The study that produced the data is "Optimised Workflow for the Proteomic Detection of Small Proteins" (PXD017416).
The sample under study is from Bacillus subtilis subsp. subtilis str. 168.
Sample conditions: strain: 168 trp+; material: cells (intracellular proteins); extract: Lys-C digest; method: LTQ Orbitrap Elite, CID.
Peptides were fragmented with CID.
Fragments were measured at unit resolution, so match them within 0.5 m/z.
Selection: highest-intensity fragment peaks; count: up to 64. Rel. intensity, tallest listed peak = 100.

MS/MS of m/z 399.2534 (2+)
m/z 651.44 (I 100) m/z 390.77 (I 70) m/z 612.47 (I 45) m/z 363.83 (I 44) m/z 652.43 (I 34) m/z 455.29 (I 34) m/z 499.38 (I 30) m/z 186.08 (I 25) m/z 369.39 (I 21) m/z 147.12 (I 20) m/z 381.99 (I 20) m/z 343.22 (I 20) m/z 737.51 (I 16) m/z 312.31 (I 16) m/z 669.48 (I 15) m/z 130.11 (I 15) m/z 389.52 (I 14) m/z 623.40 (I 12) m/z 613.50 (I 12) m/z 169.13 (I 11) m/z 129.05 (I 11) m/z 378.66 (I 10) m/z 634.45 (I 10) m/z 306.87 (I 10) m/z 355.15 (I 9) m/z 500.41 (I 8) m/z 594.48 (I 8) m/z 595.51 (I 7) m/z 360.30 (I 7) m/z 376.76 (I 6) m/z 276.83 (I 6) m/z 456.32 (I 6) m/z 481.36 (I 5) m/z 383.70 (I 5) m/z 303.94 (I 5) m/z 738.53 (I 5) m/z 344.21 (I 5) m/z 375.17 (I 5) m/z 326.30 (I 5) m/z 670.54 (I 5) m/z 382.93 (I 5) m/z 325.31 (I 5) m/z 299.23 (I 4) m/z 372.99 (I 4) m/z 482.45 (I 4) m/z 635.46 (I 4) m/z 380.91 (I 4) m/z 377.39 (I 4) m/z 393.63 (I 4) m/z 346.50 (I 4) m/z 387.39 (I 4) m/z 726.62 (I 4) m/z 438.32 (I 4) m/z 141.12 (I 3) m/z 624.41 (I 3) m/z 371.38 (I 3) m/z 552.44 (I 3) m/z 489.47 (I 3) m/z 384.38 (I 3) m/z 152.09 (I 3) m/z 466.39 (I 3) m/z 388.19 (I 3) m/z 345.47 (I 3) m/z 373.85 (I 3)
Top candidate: ANLRPVK (0.99)
Modified residues: none
Calculated mass: 796.4919 Da
Matched intensity: 59%
Backbone bonds with an ion: 6 of 6
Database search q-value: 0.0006
Measured neutral mass: 796.492 Da
Specificity: one end was not made by the enzyme
Peak assignments:
m/z 129.05: y1-H2O
m/z 130.11: y1-NH3
m/z 147.12: y1
m/z 169.13: b2-NH3
m/z 186.08: b2
m/z 299.23: b3
m/z 306.87: y5^2
m/z 325.31: y3-H2O
m/z 343.22: y3
m/z 363.83: y6^2
m/z 438.32: b4-NH3
m/z 455.29: b4
m/z 456.32: b4+i
m/z 481.36: y4-H2O
m/z 499.38: y4
m/z 500.41: y4+i
m/z 552.44: b5
m/z 612.47: y5
m/z 613.50: y5+i
m/z 623.40: a6
m/z 634.45: b6-NH3
m/z 635.46: b6-NH3+i
m/z 651.44: b6
m/z 652.43: b6+i